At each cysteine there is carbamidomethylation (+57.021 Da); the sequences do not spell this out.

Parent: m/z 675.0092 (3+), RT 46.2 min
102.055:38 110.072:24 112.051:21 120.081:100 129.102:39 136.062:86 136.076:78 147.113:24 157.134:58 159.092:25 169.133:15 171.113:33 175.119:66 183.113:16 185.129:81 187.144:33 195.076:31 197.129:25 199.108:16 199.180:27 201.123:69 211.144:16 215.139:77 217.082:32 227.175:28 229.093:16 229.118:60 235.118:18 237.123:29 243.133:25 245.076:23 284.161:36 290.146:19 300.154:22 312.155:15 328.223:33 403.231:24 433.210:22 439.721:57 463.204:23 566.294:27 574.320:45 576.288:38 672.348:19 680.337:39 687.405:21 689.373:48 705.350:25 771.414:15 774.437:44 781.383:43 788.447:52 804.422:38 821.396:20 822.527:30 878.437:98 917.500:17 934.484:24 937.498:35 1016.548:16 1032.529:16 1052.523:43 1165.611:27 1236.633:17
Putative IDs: {"NNPHLLVLDEPTNYLDR": "90%"}
Mods: none
Molecular formula: C89H139N25O29
Monoisotopic mass: 2022.0171 Da
Precursor error: -5.6 ppm
Share of listed intensity explained: 32%
Backbone bonds with an ion: 13 of 16
Species: Saccharomyces cerevisiae
Observed mass: 2022.006 Da
Peptide ends: one end was not made by the enzyme
Order taken from the database: P3-H4, L8-D9
Interpreted peaks: 102.055 E immonium, 110.072 H immonium, 136.076 Y immonium, 175.119 y(1), 229.093 b(2), 290.146 y(2), 403.231 y(3), 439.721 y(7)²⁺, 463.204 b(4), 566.294 y(4), 576.288 b(5), 672.348 b(12)²⁺, 680.337 y(5), 689.373 b(6), 771.414 b(7)-NH3, 781.383 y(6), 788.447 b(7), 878.437 y(7), 1016.548 b(9)

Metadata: Organism of origin: Saccharomyces cerevisiae. Sample conditions: material: affinity-purified protein complexes from cell lysate; medium: YPD rich medium; time: grown to OD600 1.0; extract: anti-FLAG or IgG bead affinity purification, on-bead trypsin digest. The peptides result from digestion with trypsin. Acquired on Q Exactive HF with HCD.